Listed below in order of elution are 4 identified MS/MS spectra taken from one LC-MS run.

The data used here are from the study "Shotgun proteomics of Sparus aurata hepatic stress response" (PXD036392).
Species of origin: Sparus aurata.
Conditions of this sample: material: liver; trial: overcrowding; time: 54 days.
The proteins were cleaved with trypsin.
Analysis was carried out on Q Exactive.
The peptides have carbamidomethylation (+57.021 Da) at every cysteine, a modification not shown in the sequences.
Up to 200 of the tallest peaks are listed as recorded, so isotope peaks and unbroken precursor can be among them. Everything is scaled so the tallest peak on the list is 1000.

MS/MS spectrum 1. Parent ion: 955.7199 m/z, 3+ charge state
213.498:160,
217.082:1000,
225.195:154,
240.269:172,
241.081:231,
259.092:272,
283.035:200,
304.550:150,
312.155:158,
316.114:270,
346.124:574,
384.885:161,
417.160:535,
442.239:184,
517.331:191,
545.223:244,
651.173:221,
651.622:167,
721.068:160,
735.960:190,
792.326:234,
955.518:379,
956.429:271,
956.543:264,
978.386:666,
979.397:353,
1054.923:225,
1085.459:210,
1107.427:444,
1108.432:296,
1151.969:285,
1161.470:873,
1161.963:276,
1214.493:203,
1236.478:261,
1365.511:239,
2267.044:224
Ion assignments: 792.326 (y6) | 978.386 (y8 +GE) | 1107.427 (y9 +E) | 1236.478 (y10 +E) | 1365.511 (y11 +E) | 1054.923 (y17^2) | 217.082 (b2 +TD) | 346.124 (b3 +E) | 417.160 (b4 +A) | 545.223 (b5 +Q) | 1151.969 (y19-H2O^2) | 241.081 (internal-EE-H2O) | 259.092 (internal-EE) | 312.155 (internal-PDV) | 316.114 (internal-DEA) | 979.397 (y8 M+1) | 1108.432 (y9 M+1)
Rank 1: TDEAQPDVKEEEEEEEGEEEEEEK
Reliability: fairly high, 90%
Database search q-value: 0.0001

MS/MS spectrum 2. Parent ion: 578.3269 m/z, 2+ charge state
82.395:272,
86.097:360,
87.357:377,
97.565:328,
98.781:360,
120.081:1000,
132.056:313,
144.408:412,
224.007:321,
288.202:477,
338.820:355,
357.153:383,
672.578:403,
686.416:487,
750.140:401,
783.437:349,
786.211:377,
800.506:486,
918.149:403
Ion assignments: 288.202 (y2 +LR) | 686.416 (y6) | 357.153 (b4) | 86.097 (immonium L/I)
Rank 1: NGGQILVADLR
Reliability: fairly high, 90%
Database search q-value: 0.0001

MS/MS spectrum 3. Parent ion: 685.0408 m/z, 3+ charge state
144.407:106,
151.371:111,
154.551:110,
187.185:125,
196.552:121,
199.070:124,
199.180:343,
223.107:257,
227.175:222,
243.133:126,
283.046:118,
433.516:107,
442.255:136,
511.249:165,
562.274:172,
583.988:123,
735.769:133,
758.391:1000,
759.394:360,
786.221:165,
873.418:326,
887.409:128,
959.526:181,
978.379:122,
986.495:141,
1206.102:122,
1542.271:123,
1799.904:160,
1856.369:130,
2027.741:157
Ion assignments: 562.274 (y4) | 758.391 (y6 +PV) | 873.418 (y7 +D) | 986.495 (y8 +I) | 227.175 (b2 +LL) | 199.180 (a2) | 243.133 (internal-LE) | 759.394 (y6 M+1)
Rank 1: LLEAQIATGGIIDPVYSHR
Reliability: fairly high, 90%
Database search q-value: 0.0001

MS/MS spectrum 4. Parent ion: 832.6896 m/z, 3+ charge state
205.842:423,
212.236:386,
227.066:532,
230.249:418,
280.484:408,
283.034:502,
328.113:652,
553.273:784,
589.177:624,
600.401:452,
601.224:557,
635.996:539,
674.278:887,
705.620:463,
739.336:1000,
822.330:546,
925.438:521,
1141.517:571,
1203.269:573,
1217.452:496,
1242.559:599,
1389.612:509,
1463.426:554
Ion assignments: 553.273 (y5) | 739.336 (y7 +GE) | 925.438 (y9 +SV) | 1141.517 (y11 +SE) | 1242.559 (y12 +T) | 227.066 (b2-H2O) | 328.113 (internal-PDD)
Rank 1: [Acetyl]-SDLPDDGSFMFTSESVGEGHPDK
Reliability: fairly high, 90%
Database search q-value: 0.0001